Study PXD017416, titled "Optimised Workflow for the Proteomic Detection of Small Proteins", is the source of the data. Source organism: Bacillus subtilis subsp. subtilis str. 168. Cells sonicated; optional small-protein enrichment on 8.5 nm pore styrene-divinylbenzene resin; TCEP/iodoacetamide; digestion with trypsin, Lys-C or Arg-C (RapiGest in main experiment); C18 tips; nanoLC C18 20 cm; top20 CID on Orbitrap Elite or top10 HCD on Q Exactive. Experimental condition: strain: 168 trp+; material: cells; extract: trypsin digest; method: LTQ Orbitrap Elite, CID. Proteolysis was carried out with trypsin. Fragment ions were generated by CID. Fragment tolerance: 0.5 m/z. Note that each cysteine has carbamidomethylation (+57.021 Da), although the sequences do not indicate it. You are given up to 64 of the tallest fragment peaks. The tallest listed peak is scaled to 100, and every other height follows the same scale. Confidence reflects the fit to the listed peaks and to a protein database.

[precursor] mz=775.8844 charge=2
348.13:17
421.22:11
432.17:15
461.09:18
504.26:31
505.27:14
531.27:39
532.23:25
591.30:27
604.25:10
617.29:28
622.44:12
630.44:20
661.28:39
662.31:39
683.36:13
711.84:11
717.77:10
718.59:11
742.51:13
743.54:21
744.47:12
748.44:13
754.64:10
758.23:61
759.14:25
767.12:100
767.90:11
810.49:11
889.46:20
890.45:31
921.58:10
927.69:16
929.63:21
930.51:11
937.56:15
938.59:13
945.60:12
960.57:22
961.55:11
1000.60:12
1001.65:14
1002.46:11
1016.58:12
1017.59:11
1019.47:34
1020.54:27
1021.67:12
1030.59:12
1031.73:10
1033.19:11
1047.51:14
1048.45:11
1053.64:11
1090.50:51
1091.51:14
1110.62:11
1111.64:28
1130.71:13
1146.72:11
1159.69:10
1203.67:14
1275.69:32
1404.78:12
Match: (+26.02)-ASYIAELDASDIEK
Conf.: fairly confident, 90%
Monoisotopic mass: 1549.7512 Da
Precursor error: +2.0 ppm
Bonds covered: 9 of 13
Species: Bacillus subtilis
Observed mass: 1549.754 Da
Order not shown by the fragments: A1-Y3, L7-D8, D11-I12
Annotation:
767.12	precursor-H2O^2
1090.50	y10
662.31	y6
661.28	b6
1019.47	y9
1275.69	b12
504.26	y4
890.45	y8
591.30	y5
1020.54	y9 13C
532.23	b5
960.57	b9
889.46	b8
461.09	b4
348.13	b3
505.27	y4 13C
1047.51	b10
1091.51	y10 13C
1203.67	y11
1404.78	b13
1048.45	b10 13C
961.55	b9 13C